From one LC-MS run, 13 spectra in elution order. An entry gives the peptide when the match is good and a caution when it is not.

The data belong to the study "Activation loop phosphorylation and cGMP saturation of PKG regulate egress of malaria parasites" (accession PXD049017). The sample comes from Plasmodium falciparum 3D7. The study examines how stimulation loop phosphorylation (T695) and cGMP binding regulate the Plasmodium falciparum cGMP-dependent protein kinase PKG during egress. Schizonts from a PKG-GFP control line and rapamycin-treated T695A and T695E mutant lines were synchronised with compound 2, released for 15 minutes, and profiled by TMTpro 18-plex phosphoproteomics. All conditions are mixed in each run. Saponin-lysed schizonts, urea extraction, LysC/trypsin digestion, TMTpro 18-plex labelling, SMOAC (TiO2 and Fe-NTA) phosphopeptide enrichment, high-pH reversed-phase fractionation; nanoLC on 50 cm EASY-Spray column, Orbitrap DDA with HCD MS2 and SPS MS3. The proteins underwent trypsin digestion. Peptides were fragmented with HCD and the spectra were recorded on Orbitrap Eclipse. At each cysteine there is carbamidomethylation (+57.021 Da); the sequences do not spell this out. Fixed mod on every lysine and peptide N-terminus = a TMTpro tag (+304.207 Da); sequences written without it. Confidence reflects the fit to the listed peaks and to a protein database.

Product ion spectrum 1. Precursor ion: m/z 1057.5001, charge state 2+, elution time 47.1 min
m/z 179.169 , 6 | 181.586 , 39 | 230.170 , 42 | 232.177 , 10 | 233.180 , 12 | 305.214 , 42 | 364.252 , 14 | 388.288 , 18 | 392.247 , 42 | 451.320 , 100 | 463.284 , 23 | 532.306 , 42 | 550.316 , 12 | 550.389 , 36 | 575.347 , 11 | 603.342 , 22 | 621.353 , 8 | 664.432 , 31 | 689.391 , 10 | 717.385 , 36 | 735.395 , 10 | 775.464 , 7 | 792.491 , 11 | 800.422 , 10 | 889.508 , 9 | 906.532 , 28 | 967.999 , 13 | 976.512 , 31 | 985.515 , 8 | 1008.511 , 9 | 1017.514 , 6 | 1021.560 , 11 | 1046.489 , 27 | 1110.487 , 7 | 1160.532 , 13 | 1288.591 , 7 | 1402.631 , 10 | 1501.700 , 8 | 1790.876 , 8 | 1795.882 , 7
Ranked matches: {"SAS(ph)ANM(ox)MDNQNVK": "60%", "SAS(ph)ANMM(ox)DNQNVK": "40%"}
The peaks do not settle the modification site.
Measured neutral mass: 2112.986 Da
Ion assignments (best match): [(451.320, "y1"), (550.389, "y2"), (664.432, "y3"), (792.491, "y4"), (906.532, "y5"), (1021.560, "y6"), (392.247, "b1"), (463.284, "b2"), (775.464, "y4-17"), (889.508, "y5-17"), (532.306, "b3-98"), (603.342, "b4-98"), (717.385, "b5-98"), (1110.487, "b8-98"), (364.252, "a1"), (1008.511, "prec-98^2"), (305.214, "intact tag")]

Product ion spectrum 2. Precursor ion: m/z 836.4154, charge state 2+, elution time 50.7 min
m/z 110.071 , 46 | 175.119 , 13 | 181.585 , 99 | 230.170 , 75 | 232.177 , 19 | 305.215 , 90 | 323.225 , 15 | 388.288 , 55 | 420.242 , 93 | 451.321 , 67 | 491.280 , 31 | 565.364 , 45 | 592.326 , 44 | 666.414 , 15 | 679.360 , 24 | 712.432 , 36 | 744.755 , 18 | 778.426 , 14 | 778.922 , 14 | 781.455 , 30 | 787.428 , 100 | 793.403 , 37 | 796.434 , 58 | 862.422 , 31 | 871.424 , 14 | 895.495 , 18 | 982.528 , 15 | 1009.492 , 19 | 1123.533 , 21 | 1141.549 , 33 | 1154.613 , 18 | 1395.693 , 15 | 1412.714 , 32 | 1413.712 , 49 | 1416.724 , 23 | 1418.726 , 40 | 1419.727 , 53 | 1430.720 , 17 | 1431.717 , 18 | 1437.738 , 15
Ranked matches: {"DATSNS(ph)FNK": "99%"}
Modifications: phosphorylation on S6 | Formula: C56[13C]14H113N14[15N]4O26P | Bond coverage: 8 of 8 | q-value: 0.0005 | Measured neutral mass: 1670.816 Da
Ion assignments: [(451.321, "y1"), (565.364, "y2"), (712.432, "y3"), (420.242, "b1"), (491.280, "b2"), (592.326, "b3"), (679.360, "b4"), (793.403, "b5"), (781.455, "y4-98"), (895.495, "y5-98"), (982.528, "y6-98"), (1154.613, "y8-98"), (862.422, "b6-98"), (1009.492, "b7-98"), (1123.533, "b8-98"), (787.428, "prec-98^2"), (305.215, "intact tag")]

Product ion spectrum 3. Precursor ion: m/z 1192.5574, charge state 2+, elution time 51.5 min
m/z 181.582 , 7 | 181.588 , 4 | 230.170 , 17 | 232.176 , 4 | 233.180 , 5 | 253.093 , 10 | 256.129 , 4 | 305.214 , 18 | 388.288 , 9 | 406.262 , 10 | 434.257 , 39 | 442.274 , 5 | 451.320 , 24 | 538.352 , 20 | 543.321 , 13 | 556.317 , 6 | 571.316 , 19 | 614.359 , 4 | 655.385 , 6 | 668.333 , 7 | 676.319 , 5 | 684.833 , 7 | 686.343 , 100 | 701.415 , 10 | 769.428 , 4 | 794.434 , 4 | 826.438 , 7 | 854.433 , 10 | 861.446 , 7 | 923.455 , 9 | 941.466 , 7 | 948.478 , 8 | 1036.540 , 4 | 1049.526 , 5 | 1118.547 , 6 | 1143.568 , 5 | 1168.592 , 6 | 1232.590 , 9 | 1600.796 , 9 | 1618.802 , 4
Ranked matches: {"EHDPASINS(ph)TSCYSK": "95%"}
Modifications: phosphorylation on S9 | Formula: C85[13C]14H157N22[15N]4O37PS | Bond coverage: 12 of 14 | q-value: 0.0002 | Measured neutral mass: 2383.100 Da
Ion assignments: [(451.320, "y1"), (538.352, "y2"), (701.415, "y3"), (861.446, "y4"), (948.478, "y5"), (1049.526, "y6"), (434.257, "b1"), (571.316, "b2"), (686.343, "b3"), (854.433, "b5"), (941.466, "b6"), (1168.592, "b8"), (1118.547, "y7-98"), (1232.590, "y8-98"), (1600.796, "y12-98"), (668.333, "b3-18"), (923.455, "b6-18"), (1036.540, "b7-18"), (406.262, "a1"), (543.321, "a2"), (826.438, "a5"), (1143.568, "prec-98^2"), (253.093, "internal HD"), (256.129, "internal PAS"), (305.214, "intact tag")]

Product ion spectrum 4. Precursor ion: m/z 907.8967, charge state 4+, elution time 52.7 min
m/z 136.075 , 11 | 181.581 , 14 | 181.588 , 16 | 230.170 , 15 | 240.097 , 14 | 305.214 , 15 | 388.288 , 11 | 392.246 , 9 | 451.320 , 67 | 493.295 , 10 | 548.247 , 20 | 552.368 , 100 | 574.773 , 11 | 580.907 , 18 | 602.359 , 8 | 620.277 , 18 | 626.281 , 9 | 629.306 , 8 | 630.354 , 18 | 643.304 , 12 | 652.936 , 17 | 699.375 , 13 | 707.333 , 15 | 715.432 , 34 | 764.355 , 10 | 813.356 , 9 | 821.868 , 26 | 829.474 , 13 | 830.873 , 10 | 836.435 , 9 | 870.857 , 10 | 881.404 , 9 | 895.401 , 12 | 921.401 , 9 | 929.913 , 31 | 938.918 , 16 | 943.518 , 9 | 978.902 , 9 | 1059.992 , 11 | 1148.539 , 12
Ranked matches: {"STHS(ph)HQS(ph)DHQNDFSLQQEDNNYTK": "70%", "STHS(ph)HQSDHQNDFS(ph)LQQEDNNYTK": "20%", "STHSHQS(ph)DHQNDFS(ph)LQQEDNNYTK": "5%"}
The peaks do not settle the modification site.
Measured neutral mass: 3627.558 Da
Ion assignments (best match): [(451.320, "y1"), (552.368, "y2"), (715.432, "y3"), (829.474, "y4"), (943.518, "y5"), (392.246, "b1"), (493.295, "b2"), (630.354, "b3"), (699.375, "b4-98"), (836.435, "b5-98"), (870.857, "b12-98^2"), (602.359, "a3"), (136.075, "imm. Y"), (305.214, "intact tag")]

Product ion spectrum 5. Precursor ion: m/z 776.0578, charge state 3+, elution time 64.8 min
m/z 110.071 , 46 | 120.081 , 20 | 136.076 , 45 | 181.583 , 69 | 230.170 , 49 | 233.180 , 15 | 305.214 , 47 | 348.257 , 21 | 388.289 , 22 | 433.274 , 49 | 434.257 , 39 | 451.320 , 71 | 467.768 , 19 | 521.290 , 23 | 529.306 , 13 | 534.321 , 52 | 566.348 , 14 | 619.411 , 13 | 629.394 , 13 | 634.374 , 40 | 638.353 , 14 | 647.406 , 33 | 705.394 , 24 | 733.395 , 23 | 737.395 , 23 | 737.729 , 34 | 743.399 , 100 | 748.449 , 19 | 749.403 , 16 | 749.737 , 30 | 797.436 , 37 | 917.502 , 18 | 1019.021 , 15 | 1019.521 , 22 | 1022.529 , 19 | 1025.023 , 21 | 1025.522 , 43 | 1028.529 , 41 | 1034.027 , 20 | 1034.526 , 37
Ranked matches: {"ESLYSS(ph)NNLPRDDK": "70%", "ESLYS(ph)SNNLPRDDK": "25%"}
The peaks do not settle the modification site.
Measured neutral mass: 2325.152 Da
Ion assignments (best match): [(451.320, "y1"), (566.348, "y2"), (467.768, "y5^2"), (638.353, "y8^2"), (434.257, "b1"), (521.290, "b2"), (634.374, "b3"), (797.436, "b4"), (917.502, "y5-17"), (743.399, "prec-98^3"), (136.076, "imm. Y"), (305.214, "intact tag")]

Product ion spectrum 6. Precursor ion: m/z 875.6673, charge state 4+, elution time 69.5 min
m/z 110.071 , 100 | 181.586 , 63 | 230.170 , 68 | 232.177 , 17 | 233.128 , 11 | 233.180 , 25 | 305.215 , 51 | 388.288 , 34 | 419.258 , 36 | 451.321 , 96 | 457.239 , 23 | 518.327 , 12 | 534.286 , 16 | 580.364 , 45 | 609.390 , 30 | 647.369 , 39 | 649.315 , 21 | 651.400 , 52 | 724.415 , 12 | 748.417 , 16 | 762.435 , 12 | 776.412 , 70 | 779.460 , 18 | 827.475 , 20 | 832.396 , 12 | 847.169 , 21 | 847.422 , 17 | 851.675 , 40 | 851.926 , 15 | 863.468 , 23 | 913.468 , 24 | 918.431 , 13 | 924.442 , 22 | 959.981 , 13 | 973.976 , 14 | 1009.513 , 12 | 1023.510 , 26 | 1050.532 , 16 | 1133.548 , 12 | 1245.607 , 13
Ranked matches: {"NVEEHPYECVREVVHS(ph)ENEQAEK": "95%"}
Modifications: phosphorylation on S16 | Formula: C133[13C]14H230N37[15N]4O53PS | Bond coverage: 10 of 22 | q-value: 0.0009 | Measured neutral mass: 3498.640 Da
Ion assignments: [(451.321, "y1"), (580.364, "y2"), (651.400, "y3"), (779.460, "y4"), (419.258, "b1"), (518.327, "b2"), (647.369, "b3"), (776.412, "b4"), (913.468, "b5"), (457.239, "b5^2"), (649.315, "b13^3"), (762.435, "y4-17"), (1050.532, "y15-98^2"), (748.417, "a4"), (110.071, "imm. H"), (305.215, "intact tag")]

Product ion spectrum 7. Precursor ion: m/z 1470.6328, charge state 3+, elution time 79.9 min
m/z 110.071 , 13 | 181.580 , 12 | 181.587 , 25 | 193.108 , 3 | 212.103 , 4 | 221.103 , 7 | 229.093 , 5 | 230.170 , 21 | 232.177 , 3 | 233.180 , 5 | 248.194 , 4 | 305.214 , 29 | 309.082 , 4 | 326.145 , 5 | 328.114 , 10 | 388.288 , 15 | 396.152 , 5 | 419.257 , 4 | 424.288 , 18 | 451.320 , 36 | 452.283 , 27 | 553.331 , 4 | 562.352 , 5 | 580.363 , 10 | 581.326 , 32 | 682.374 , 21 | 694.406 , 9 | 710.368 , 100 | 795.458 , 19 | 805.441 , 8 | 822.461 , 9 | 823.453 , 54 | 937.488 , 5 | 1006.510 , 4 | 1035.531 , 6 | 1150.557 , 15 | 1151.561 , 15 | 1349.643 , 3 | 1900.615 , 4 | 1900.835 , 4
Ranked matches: {"FEEIPDDPNNSLDNTENSEHM(ox)NTNNNS(ph)DQNEK": "35%", "FEEIPDDPNNS(ph)LDNTENSEHM(ox)NTNNNSDQNEK": "15%", "FEEIPDDPNNSLDNTENS(ph)EHM(ox)NTNNNSDQNEK": "15%", "FEEIPDDPNNSLDNTENSEHM(ox)NT(ph)NNNSDQNEK": "10%"}
The peaks do not settle the modification site.
Measured neutral mass: 4408.877 Da
Ion assignments (best match): [(451.320, "y1"), (580.363, "y2"), (694.406, "y3"), (822.461, "y4"), (937.488, "y5"), (452.283, "b1"), (581.326, "b2"), (710.368, "b3"), (823.453, "b4"), (1035.531, "b6"), (1150.557, "b7"), (562.352, "y2-18"), (1006.510, "y6-98"), (805.441, "b4-18"), (424.288, "a1"), (553.331, "a2"), (682.374, "a3"), (795.458, "a4"), (212.103, "internal PN"), (229.093, "internal NN"), (326.145, "internal PNN"), (328.114, "internal PDD"), (110.071, "imm. H"), (305.214, "intact tag"), (1151.561, "b7 M+1")]

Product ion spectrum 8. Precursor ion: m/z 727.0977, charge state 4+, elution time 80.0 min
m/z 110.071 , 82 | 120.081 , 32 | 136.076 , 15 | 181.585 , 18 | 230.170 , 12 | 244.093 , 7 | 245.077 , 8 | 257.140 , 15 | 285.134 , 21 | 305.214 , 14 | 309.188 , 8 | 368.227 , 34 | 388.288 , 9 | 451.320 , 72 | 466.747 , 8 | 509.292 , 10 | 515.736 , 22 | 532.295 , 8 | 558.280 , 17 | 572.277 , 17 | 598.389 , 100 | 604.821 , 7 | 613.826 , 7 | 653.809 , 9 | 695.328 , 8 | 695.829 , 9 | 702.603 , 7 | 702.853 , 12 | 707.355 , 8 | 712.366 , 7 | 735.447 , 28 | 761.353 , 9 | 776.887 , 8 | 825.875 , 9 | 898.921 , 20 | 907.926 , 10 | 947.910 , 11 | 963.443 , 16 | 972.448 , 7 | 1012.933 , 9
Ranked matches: {"S(ph)RSSNNIYTNEEDEFHFK": "55%", "SRS(ph)SNNIYTNEEDEFHFK": "35%", "SRSS(ph)NNIYTNEEDEFHFK": "5%"}
The peaks do not settle the modification site.
Measured neutral mass: 2904.362 Da
Ion assignments (best match): [(451.320, "y1"), (598.389, "y2"), (735.447, "y3"), (368.227, "y3^2"), (515.736, "b6^2"), (572.277, "b7^2"), (653.809, "b8^2"), (761.353, "b10^2"), (825.875, "b11^2"), (947.910, "b13^2"), (309.188, "b3-98^2"), (466.747, "b6-98^2"), (604.821, "b8-98^2"), (695.328, "b9-18^2"), (712.366, "b10-98^2"), (776.887, "b11-98^2"), (898.921, "b13-98^2"), (963.443, "b14-98^2"), (702.603, "prec-98^4"), (244.093, "internal NE"), (245.077, "internal ED"), (257.140, "internal FH-28"), (285.134, "internal FH"), (110.071, "imm. H"), (120.081, "imm. F"), (136.076, "imm. Y"), (305.214, "intact tag"), (695.829, "b9-18^2 M+1"), (702.853, "prec-98^4 M+1")]

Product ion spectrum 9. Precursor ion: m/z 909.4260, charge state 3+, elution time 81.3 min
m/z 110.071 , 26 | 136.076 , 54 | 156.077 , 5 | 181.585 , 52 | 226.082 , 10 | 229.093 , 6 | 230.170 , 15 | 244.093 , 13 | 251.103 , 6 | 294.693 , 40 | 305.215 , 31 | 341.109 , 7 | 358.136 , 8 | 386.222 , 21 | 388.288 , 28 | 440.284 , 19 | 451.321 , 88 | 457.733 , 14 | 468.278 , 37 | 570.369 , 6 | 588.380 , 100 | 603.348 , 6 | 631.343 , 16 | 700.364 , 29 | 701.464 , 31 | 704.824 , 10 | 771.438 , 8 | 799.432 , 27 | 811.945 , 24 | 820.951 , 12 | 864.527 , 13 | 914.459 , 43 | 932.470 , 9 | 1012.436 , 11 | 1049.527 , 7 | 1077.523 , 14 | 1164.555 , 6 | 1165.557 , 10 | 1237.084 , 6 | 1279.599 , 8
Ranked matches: {"YYS(ph)VDYSNENNEYIHK": "99%"}
Modifications: phosphorylation on S3 | Formula: C107[13C]14H175N24[15N]4O41P | Bond coverage: 7 of 15 | Measured neutral mass: 2725.256 Da
Ion assignments: [(451.321, "y1"), (588.380, "y2"), (294.693, "y2^2"), (701.464, "y3"), (864.527, "y4"), (468.278, "b1"), (631.343, "b2"), (1012.436, "b5"), (570.369, "y2-18"), (700.364, "b3-98"), (799.432, "b4-98"), (914.459, "b5-98"), (1077.523, "b6-98"), (1164.555, "b7-98"), (440.284, "a1"), (603.348, "a2"), (226.082, "internal NE-18"), (229.093, "internal NN"), (244.093, "internal NE"), (251.103, "internal YS"), (358.136, "internal NEN"), (110.071, "imm. H"), (136.076, "imm. Y"), (305.215, "intact tag")]

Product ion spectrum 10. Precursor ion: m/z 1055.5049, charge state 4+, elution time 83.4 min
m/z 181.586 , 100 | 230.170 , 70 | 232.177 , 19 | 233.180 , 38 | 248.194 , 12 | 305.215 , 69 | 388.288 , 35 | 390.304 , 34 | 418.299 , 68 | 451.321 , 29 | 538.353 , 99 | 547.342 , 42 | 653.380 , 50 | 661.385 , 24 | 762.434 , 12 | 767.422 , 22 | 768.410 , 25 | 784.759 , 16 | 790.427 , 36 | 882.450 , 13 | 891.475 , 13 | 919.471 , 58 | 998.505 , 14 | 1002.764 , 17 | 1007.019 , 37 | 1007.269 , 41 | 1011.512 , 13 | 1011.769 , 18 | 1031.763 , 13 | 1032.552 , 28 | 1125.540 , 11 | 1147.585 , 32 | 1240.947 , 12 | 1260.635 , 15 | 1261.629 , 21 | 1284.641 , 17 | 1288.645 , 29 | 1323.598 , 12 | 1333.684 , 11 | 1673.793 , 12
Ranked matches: {"IENEELNNVES(ph)DKYKS(ph)ENEDNDSK": "80%", "IENEELNNVESDKY(ph)KS(ph)ENEDNDSK": "15%", "IENEELNNVES(ph)DKY(ph)KSENEDNDSK": "5%"}
The peaks do not settle the modification site.
Measured neutral mass: 4217.990 Da
Ion assignments (best match): [(451.321, "y1"), (538.353, "y2"), (653.380, "y3"), (767.422, "y4"), (882.450, "y5"), (1125.540, "y7"), (418.299, "b1"), (547.342, "b2"), (661.385, "b3"), (790.427, "b4"), (919.471, "b5"), (1032.552, "b6"), (1260.635, "b8"), (1323.598, "y9-98"), (390.304, "a1"), (762.434, "a4"), (891.475, "a5"), (305.215, "intact tag"), (1261.629, "b8 M+1")]

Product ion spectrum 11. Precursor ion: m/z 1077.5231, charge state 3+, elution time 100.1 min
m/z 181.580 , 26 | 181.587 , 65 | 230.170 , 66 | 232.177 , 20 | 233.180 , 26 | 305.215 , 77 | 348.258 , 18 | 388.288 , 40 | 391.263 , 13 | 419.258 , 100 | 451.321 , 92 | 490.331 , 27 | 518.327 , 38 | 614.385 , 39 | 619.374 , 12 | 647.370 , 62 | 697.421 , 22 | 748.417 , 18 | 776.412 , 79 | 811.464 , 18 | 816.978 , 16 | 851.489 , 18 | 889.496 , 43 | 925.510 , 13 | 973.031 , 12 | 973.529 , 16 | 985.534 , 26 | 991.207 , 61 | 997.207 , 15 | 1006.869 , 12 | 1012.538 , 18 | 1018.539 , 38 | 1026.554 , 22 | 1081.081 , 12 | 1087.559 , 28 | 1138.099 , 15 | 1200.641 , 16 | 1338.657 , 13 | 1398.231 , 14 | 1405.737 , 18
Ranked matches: {"NVEELES(ph)LKSAGDT(ph)NNM(ox)YK": "45%", "NVEELES(ph)LKS(ph)AGDTNNM(ox)YK": "45%", "NVEELESLKS(ph)AGDT(ph)NNM(ox)YK": "5%"}
The peaks do not settle the modification site.
Measured neutral mass: 3229.547 Da
Ion assignments (best match): [(451.321, "y1"), (614.385, "y2"), (419.258, "b1"), (518.327, "b2"), (647.370, "b3"), (776.412, "b4"), (889.496, "b5"), (1018.539, "b6"), (697.421, "y3-64"), (811.464, "y4-64"), (925.510, "y5-64"), (1087.559, "b7-98"), (1200.641, "b8-98"), (816.978, "b9-98^2"), (391.263, "a1"), (490.331, "a2"), (619.374, "a3"), (748.417, "a4"), (305.215, "intact tag")]

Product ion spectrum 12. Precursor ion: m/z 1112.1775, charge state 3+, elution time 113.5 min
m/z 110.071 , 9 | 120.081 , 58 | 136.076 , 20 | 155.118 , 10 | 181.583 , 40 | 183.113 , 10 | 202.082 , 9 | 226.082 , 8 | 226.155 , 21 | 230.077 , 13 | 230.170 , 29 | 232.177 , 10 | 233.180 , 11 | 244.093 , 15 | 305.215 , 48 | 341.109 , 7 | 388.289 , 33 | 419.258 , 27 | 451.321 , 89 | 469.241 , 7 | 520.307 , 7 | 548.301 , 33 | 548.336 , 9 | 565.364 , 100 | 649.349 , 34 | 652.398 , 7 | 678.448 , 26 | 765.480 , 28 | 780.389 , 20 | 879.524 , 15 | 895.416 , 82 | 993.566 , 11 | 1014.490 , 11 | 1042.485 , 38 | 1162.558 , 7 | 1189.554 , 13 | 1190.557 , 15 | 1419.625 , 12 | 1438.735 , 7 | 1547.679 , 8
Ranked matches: {"NETMDFFNDGAASIS(ph)NDQNNSINK": "50%", "NETMDFFNDGAAS(ph)ISNDQNNSINK": "45%"}
The peaks do not settle the modification site.
Measured neutral mass: 3333.511 Da
Ion assignments (best match): [(451.321, "y1"), (565.364, "y2"), (678.448, "y3"), (765.480, "y4"), (879.524, "y5"), (993.566, "y6"), (419.258, "b1"), (548.301, "b2"), (649.349, "b3"), (780.389, "b4"), (895.416, "b5"), (1042.485, "b6"), (1189.554, "b7"), (548.336, "y2-17"), (520.307, "a2"), (1014.490, "a6"), (202.082, "internal NS"), (230.077, "internal ND"), (244.093, "internal DQ"), (120.081, "imm. F"), (305.215, "intact tag"), (1190.557, "b7 M+1")]

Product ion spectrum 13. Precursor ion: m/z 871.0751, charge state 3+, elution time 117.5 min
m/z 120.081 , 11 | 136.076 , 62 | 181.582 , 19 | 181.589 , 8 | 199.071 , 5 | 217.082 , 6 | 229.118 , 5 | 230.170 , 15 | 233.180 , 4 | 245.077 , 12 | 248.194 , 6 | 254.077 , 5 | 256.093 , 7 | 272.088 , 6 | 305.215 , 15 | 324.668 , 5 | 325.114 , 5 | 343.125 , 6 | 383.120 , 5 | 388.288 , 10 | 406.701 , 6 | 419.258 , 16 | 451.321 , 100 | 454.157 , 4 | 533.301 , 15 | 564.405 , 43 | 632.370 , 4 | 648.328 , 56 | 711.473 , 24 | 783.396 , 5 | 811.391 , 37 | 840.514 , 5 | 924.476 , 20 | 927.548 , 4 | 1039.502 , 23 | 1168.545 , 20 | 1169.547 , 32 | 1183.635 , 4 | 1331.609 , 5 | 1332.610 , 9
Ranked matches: {"NNDYLDEYAS(ph)DSEFLK": "95%"}
Modifications: phosphorylation on S10 | Formula: C100[13C]14H170N21[15N]4O42P | Bond coverage: 13 of 15 | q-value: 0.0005 | Measured neutral mass: 2610.203 Da
Ion assignments: [(451.321, "y1"), (564.405, "y2"), (711.473, "y3"), (840.514, "y4"), (927.548, "y5"), (419.258, "b1"), (533.301, "b2"), (648.328, "b3"), (811.391, "b4"), (924.476, "b5"), (1039.502, "b6"), (1168.545, "b7"), (1331.609, "b8"), (783.396, "a4"), (199.071, "internal SE-18"), (217.082, "internal SE"), (229.118, "internal LD"), (245.077, "internal DE"), (120.081, "imm. F"), (136.076, "imm. Y"), (305.215, "intact tag")]